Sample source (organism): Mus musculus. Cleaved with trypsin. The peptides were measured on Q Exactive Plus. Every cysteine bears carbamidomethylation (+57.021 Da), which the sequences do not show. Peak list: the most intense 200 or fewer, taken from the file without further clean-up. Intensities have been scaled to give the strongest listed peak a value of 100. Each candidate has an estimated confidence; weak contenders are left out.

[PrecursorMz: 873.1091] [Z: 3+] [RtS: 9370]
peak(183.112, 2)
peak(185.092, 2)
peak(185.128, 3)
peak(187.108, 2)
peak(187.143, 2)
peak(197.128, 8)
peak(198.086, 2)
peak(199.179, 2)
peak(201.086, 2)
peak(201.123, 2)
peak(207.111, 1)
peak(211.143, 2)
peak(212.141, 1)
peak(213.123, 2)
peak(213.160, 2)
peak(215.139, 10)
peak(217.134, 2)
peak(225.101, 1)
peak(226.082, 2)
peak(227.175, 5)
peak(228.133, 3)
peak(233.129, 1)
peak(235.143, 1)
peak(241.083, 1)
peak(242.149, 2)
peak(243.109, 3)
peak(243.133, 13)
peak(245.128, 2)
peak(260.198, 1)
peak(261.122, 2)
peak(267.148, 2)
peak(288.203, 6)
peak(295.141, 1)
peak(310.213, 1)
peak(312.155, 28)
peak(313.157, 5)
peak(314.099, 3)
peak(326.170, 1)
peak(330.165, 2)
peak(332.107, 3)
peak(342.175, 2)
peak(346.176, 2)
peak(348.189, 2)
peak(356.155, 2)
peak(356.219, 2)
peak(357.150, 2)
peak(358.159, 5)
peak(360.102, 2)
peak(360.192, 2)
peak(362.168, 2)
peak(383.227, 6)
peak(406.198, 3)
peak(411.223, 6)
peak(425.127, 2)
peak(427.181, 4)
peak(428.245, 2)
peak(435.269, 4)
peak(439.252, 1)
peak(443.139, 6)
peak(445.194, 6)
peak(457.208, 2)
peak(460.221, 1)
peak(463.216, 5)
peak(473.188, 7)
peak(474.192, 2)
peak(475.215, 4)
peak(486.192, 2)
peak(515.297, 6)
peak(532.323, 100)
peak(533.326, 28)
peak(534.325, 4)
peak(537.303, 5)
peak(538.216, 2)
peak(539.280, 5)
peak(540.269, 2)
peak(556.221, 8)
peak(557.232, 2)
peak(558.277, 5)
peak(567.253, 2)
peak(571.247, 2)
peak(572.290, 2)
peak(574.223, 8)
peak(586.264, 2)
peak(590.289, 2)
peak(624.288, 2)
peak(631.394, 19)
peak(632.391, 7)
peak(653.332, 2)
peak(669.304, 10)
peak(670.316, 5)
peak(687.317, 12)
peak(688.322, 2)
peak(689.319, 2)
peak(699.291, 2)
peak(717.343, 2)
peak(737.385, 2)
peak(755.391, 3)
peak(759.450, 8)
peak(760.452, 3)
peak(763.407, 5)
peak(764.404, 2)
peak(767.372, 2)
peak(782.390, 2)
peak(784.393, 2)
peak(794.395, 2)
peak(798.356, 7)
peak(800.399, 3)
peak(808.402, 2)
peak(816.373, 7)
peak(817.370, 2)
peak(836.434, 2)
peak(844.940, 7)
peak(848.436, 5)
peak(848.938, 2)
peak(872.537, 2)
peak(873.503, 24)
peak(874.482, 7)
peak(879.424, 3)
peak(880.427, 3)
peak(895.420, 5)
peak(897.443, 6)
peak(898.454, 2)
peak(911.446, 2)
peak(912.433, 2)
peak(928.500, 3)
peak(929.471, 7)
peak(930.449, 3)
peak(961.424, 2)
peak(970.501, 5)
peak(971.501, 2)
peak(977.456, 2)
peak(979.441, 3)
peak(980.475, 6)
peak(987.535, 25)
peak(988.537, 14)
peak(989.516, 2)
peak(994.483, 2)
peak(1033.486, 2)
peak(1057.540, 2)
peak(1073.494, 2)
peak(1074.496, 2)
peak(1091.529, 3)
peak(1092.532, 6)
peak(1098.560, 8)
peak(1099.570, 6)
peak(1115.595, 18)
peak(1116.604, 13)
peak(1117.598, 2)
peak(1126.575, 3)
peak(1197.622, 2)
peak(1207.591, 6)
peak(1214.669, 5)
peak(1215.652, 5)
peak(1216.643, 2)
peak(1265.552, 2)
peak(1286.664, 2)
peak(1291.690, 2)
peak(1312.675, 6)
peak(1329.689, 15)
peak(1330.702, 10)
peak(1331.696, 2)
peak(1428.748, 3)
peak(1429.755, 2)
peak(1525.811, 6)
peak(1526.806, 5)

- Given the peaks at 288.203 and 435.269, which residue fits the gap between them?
  They sit 147.066 apart, and that matches phenylalanine (F) (residue mass 147.068).

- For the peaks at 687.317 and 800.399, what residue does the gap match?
  Taking the difference yields 113.082, in agreement with leucine or isoleucine (L/I), residue mass 113.084.

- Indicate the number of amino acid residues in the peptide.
  Length: 22 residues.

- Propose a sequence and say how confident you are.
  LEDDTILEYPVDVQNNQVPFLR (almost certain)

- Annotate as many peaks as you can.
  - internal PV, 197.128
- internal IL-CO, 199.179
- a_2, 215.139
- internal PF-CO, 217.134
- internal IL, 227.175
- internal VQ, 228.133
- internal YP-CO, 233.129
- internal QN, 243.109
- b_2, 243.133
- internal PF, 245.128
- internal YP, 261.122
- y_2, 288.203
- internal PVD, 312.155
- internal PVD 13C, 313.157
- internal DDT-H2O, 314.099
- a_3, 330.165
- internal DDT, 332.107
- internal VQN, 342.175
- internal ILE, 356.219
- internal QNN, 357.150
- b_3, 358.159
- internal EDD, 360.102
- internal YPV, 360.192
- internal LEY, 406.198
- internal PVDV, 411.223
- y_3, 435.269
- a_4, 445.194
- b_4, 473.188
- b_4 13C, 474.192
- internal YPVD, 475.215
- y_4-NH3, 515.297
- y_4, 532.323
- y_4 13C, 533.326
- y_4 13C2, 534.325
- internal PVDVQ, 539.280
- b_5-H2O, 556.221
- y_5, 631.394
- y_5 13C, 632.391
- b_6-H2O, 669.304
- b_6, 687.317
- b_6 13C, 688.322
- y_6, 759.450
- y_6 13C, 760.452
- y_13++, 763.407
- b_7-H2O, 782.390
- b_7, 800.399
- y_14-NH3++, 836.434
- y_14++, 844.940
- y_8-NH3, 970.501
- y_8-NH3 13C, 971.501
- y_8, 987.535
- y_8 13C, 988.537
- b_9-H2O, 1074.496
- y_9-NH3, 1098.560
- y_9-NH3 13C, 1099.570
- y_9, 1115.595
- y_9 13C, 1116.604
- y_9 13C2, 1117.598
- y_10-NH3, 1197.622
- y_10, 1214.669
- y_11-NH3, 1312.675
- y_11, 1329.689
- y_11 13C, 1330.702
- y_11 13C2, 1331.696
- y_12, 1428.748
- y_12 13C, 1429.755
- y_13, 1525.811
- y_13 13C, 1526.806

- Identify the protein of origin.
  Unconventional myosin-Vb (Myo5b, P21271), residues 42 to 63.

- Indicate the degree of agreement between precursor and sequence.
  The calculated m/z equals 873.1097; accordingly, the error equals -0.6 ppm.

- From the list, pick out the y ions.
  y2, y3, y4, y5, y6, y8, y9, y10, y11, y12, y13 and y14.